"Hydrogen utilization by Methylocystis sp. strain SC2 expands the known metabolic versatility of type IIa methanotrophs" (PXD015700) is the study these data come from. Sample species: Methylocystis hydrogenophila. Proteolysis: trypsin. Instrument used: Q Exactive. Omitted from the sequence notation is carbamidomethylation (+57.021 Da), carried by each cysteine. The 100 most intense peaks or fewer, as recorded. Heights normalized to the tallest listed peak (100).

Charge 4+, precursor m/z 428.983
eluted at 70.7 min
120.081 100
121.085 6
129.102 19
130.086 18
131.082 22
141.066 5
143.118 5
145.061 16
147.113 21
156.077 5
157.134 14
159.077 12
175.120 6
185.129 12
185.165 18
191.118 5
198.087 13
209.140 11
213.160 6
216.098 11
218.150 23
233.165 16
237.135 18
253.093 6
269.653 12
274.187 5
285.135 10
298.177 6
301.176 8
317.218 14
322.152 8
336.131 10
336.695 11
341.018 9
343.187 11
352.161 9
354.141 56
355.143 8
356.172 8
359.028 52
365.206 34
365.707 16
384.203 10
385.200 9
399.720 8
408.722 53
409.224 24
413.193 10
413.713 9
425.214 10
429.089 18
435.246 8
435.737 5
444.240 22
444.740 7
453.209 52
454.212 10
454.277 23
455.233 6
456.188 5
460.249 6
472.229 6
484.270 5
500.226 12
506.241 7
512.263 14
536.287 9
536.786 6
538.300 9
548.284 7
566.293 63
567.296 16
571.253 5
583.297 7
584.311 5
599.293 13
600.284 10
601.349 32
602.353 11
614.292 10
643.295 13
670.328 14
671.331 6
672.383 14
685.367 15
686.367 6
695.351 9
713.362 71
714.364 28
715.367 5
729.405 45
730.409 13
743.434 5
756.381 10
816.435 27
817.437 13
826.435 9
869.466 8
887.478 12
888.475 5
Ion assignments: 147.113 (y1); 218.150 (y2); 317.218 (y3); 454.277 (y4); 601.349 (y5); 301.176 (y5²⁺); 672.383 (y6); 336.695 (y6²⁺); 729.405 (y7); 365.206 (y7²⁺); 816.435 (y8); 408.722 (y8²⁺); 887.478 (y9); 444.240 (y9²⁺); 354.141 (b3); 453.209 (b4); 566.293 (b5); 713.362 (b6); 129.102 (y1-H2O); 130.086 (y1-NH3); 399.720 (y8-H2O²⁺); 869.466 (y9-H2O); 336.131 (b3-H2O); 548.284 (b5-H2O); 695.351 (b6-H2O); 512.263 (b10-H2O²⁺); 425.214 (a4); 538.300 (a5); 685.367 (a6); 131.082 (internal AS-CO); 141.066 (internal AS-H2O); 145.061 (internal SG); 157.134 (internal IA-CO); 159.077 (internal AS); 185.129 (internal IA); 185.165 (internal VL-CO); 198.087 (internal ASG-H2O); 209.140 (internal HV-CO); 213.160 (internal VL); 216.098 (internal ASG); 237.135 (internal HV); 253.093 (internal DH); 285.135 (internal FH); 352.161 (internal DHV); 356.172 (internal AFH); 384.203 (internal FHV); 413.193 (internal GAFH); 120.081 (imm. F); 121.085 (imm. F isotope); 355.143 (b3 isotope); 365.707 (y7²⁺ isotope); 409.224 (y8²⁺ isotope); 444.740 (y9²⁺ isotope); 454.212 (b4 isotope); 567.296 (b5 isotope); 602.353 (y5 isotope); 686.367 (a6 isotope); 714.364 (b6 isotope); 715.367 (b6 2nd isotope); 730.409 (y7 isotope); 817.437 (y8 isotope); 888.475 (y9 isotope)
Peptide matches:
  TDHVLFIASGAFHVAK: firm
Mods: none
Monoisotopic mass: 1711.9046 Da
Order not fixed by the main ion series: T1-H3